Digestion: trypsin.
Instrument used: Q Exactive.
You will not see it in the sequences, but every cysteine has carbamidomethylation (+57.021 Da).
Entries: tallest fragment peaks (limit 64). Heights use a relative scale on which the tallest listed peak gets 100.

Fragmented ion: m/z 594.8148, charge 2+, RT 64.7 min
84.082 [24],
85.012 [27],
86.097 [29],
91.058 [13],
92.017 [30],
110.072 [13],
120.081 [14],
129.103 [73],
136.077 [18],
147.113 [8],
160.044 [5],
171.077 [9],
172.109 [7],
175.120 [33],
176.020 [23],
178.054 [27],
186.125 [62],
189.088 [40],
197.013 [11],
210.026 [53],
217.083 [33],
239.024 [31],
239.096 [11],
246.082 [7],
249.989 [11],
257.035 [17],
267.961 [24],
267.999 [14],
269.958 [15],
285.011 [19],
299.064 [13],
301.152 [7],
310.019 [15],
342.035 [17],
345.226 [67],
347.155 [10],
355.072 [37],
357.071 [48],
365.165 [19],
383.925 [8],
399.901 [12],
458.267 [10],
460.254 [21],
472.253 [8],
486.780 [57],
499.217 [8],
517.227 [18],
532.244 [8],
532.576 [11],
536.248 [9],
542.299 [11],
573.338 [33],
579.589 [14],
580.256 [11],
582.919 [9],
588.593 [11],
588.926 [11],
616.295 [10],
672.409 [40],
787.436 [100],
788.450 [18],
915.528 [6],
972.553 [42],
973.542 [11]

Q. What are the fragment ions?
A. 84.082 (immonium K-NH3), 86.097 (immonium L/I), 175.120 (y1), 189.088 (a2), 217.083 (b2), 301.152 (internal GKD), 345.226 (y3), 458.267 (y8²⁺), 460.254 (y4), 486.780 (y9²⁺), 499.217 (b5-H2O), 517.227 (b5), 542.299 (y10-H2O²⁺), 573.338 (y5), 616.295 (b6), 672.409 (y6), 787.436 (y7), 915.528 (y8), 972.553 (y9)

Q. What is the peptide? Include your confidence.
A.
1. SEGKDVLDGIR (0.99)

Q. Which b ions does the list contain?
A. b2, b5 and b6.

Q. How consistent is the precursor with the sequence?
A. The mass error is +0.4 ppm, as the calculated m/z is 594.8146.

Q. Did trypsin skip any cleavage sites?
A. It contains 1, located after K4.